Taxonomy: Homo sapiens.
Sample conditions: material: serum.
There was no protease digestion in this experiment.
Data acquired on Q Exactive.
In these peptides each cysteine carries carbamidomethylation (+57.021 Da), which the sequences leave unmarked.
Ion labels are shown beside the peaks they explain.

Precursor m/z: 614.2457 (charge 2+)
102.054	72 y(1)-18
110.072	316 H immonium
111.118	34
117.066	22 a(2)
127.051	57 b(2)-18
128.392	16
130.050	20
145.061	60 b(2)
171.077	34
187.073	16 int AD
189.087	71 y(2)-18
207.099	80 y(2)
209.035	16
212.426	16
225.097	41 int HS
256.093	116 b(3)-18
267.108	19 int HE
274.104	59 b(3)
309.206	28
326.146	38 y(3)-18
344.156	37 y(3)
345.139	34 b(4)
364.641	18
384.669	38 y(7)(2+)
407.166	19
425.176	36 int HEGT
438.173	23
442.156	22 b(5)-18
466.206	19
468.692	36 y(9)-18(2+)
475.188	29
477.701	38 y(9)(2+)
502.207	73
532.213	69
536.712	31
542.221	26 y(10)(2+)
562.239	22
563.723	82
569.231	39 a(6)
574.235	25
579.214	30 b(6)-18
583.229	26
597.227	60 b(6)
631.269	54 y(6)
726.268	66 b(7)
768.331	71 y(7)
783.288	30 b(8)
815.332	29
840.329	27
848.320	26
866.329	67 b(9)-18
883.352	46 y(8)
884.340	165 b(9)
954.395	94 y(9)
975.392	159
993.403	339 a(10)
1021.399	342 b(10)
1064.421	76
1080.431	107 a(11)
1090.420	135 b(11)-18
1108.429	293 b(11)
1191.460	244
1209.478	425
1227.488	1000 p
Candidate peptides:
* GSEADHEGTHST (0.99)
Modifications: none
Formula: C47H70N16O23
Calculated mass: 1226.4800 Da
Explained intensity: 72%
Backbone bonds with an ion: 10 of 11
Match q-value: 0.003
Neutral mass: 1226.477 Da
Order not shown by the fragments: G1-S2